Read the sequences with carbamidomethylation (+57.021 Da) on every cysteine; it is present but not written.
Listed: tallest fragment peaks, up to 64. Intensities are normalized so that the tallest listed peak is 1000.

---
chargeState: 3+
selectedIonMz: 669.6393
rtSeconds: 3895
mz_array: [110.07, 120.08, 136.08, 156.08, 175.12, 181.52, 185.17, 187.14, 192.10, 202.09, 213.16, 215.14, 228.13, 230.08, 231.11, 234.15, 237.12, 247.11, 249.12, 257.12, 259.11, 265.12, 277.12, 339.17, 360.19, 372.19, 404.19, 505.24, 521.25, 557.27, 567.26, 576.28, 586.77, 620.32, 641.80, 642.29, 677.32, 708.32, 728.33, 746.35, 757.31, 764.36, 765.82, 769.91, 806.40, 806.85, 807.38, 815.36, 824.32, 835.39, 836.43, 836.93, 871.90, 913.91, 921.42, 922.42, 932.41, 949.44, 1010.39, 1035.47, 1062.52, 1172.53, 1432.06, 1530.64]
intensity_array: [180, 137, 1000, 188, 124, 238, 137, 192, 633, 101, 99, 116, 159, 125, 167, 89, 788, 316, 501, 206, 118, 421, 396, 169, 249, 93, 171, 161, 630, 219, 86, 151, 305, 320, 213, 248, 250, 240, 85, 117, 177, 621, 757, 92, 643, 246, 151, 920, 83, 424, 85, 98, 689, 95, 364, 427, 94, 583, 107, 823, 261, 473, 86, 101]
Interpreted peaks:
175.12,y1 +R
521.25,y4 +SCV
620.32,y5 +V
806.40,y6 +W
921.42,y7 +D
1035.47,y8 +N
1172.53,y9 +H
586.77,y9++
708.32,y11++ +DQ
1530.64,y12 +D
765.82,y12++
815.36,y13++ +V
871.90,y14++ +I
922.42,y15++ +T
265.12,b2 +YT
641.80,y10-H2O++
642.29,y10-NH3++
757.31,y12-NH3++
806.85,y13-NH3++
913.91,y15-NH3++
247.11,b2-H2O
360.19,b3-H2O
237.12,a2
185.17,internal IV-CO
187.14,internal TI-CO
213.16,internal IV
215.14,internal TI
110.07,immonium H
136.08,immonium Y
Rank 1: YTIVDDQHNDWVSCVR
Match probability: 0.99
PTMs: only the fixed ones; Elemental formula: C86H127N25O29S; Calculated mass: 2005.8952 Da; Mass error: +0.4 ppm; Intensity explained: 61%; Backbone bonds with an ion: 12 of 15; From protein: Guanine nucleotide-binding protein (TGME49_216880, A0A125YYS0); Taxon: Toxoplasma gondii; Measured neutral mass: 2005.896 Da

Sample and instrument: The sample analysed here came from Toxoplasma gondii ME49. Recorded for this sample: strain: ME49; extract: in-gel tryptic digest. Proteins were subjected to digestion with trypsin. Mass spectrometer used: Orbitrap Eclipse.